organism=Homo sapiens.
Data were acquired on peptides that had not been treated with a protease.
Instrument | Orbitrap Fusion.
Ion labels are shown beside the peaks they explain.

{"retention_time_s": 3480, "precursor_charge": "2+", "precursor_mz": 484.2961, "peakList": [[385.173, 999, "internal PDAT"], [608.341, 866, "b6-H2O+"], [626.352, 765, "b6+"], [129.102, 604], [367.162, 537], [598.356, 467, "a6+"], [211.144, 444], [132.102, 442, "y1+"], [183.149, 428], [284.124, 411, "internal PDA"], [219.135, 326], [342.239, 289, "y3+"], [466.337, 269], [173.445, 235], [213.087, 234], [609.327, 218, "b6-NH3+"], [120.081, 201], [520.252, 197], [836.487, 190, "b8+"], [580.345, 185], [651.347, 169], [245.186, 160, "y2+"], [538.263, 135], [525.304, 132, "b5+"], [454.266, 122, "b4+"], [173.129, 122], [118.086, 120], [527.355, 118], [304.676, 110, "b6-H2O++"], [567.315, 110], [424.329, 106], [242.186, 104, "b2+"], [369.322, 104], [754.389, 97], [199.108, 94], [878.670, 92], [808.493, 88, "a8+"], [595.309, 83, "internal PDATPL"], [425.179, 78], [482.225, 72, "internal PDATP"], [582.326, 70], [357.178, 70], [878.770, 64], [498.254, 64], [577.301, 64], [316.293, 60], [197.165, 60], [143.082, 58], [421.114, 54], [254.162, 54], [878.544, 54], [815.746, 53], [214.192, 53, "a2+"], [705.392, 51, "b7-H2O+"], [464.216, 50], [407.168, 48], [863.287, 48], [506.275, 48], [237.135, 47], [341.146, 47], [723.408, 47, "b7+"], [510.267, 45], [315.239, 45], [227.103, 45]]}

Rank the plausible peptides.
KIPDATPLL
Match confidence: 99%

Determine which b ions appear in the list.
b2, b4, b5, b6, b7 and b8.

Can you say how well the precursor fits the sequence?
Theoretical m/z = 484.2948, thus error = +2.8 ppm.